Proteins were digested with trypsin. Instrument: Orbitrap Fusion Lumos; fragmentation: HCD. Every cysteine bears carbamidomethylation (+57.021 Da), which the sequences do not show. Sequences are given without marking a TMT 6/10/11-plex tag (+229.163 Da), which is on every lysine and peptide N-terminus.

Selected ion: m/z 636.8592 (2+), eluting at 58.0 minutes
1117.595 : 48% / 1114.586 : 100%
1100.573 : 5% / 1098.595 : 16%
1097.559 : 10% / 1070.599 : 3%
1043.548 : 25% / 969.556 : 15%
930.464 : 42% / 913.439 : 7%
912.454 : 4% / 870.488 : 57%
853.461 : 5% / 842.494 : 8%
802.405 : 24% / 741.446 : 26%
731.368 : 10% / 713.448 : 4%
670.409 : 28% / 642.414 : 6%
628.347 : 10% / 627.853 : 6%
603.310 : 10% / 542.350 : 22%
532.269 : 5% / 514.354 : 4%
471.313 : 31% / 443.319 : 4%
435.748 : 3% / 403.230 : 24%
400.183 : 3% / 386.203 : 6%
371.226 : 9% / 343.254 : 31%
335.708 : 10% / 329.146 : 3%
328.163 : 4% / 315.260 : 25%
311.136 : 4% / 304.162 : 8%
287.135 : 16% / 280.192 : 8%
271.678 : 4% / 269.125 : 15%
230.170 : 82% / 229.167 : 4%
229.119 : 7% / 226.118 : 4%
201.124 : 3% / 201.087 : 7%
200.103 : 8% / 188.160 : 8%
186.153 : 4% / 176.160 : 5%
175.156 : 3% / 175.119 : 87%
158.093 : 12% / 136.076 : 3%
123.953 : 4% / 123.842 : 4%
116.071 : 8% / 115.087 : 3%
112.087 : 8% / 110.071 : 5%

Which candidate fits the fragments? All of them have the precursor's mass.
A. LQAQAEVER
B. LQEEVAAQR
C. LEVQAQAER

A
Ion matches (b and y): 16 for A, 6 for B and 6 for C.

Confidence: 99%
Annotation:
* 175.12 = y1
* 230.17 = cleaved tag
* 870.49 = b6
* 930.46 = y8
* 343.25 = b1
* 471.31 = b2
* 670.41 = b4
* 741.45 = b5
* 315.26 = a1
* 403.23 = y3
* 802.41 = y7
* 542.35 = b3
* 1098.60 = b8
* 287.14 = y2-17
* 969.56 = b7
* 158.09 = y1-17
* 603.31 = y5
* 628.35 = precursor-17^2
* 731.37 = y6
* 842.49 = a6
* 112.09 = imm(R-17)
* 200.10 = internal QA
* 304.16 = y2
* 913.44 = y8-17
* 229.12 = internal EV
* 201.09 = internal AE
* 386.20 = y3-17
* 627.85 = precursor-18^2
* 642.41 = a4
* 532.27 = y4
* 853.46 = b6-17
* 912.45 = y8-18
* 311.14 = internal QAE-18
* 328.16 = internal QAQ
* 514.35 = a3
* 443.32 = a2
* 713.45 = a5
* 201.12 = internal EV-28
* 1070.60 = a8
* 400.18 = internal AQAE
* 329.15 = internal QAE